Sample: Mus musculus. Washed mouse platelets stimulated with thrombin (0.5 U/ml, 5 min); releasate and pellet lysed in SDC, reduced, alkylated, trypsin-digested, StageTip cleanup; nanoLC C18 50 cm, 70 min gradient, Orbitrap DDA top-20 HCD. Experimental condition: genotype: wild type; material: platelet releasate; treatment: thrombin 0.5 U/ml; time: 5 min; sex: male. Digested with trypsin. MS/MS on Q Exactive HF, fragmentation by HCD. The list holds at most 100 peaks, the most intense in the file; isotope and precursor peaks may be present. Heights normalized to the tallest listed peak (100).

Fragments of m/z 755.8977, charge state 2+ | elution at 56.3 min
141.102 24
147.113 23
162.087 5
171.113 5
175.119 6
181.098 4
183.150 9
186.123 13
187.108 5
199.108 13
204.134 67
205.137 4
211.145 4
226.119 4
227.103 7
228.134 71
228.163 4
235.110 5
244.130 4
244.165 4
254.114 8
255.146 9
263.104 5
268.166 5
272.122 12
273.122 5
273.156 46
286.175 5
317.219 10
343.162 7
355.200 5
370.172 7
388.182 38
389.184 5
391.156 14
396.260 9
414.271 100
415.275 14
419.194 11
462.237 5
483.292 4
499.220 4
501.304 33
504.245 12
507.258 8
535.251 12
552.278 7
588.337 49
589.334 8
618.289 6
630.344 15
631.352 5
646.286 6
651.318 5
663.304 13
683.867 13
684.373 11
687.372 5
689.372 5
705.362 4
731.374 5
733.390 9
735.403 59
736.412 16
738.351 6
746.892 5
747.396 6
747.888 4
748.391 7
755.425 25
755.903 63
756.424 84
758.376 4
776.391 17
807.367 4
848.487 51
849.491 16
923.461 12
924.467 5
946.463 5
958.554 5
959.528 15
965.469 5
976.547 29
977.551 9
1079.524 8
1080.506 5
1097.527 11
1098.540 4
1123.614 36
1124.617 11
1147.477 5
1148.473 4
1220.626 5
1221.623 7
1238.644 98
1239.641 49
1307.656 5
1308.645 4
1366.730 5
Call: (cam)-SKDFQLFSSPLGK
Match probability: 0.80
Not ruled out: n/a
Observed mass: 1509.781 Da
What each peak is: y1 147.11 | int. LG 171.11 | int. PL-CO 183.15 | y2-H2O 186.12 | y2-NH3 187.11 | y2 204.13 | y2 13C 205.14 | int. PL 211.15 | int. FS 235.11 | int. KD 244.13 | int. SSP-H2O 254.11 | b2-H2O 255.15 | int. DF 263.10 | int. PLG 268.17 | int. SSP 272.12 | b2 273.16 | y3 317.22 | int. SPLG 355.20 | b3-H2O 370.17 | b3 388.18 | b3 13C 389.18 | y4-H2O 396.26 | y4 414.27 | y4 13C 415.28 | int. FSSP 419.19 | b7^2 462.24 | y5-H2O 483.29 | y5 501.30 | int. DFQL 504.25 | a4 507.26 | b4 535.25 | y6 588.34 | y6 13C 589.33 | b5-NH3 646.29 | b5 663.30 | y12^2 683.87 | y12^2 13C 684.37 | y7 735.40 | y7 13C 736.41 | prec-H2O^2 746.89 | prec-H2O^2 13C 747.40 | prec^2 755.90 | b6-H2O 758.38 | b6 776.39 | y8 848.49 | y8 13C 849.49 | b7 923.46 | b7 13C 924.47 | y9-NH3 959.53 | y9 976.55 | y9 13C 977.55 | b9-H2O 1079.52 | b9-NH3 1080.51 | b9 1097.53 | b9 13C 1098.54 | y10 1123.61 | y10 13C 1124.62 | y11-H2O 1220.63 | y11-NH3 1221.62 | y11 1238.64 | y11 13C 1239.64 | b11 1307.66 | y12 1366.73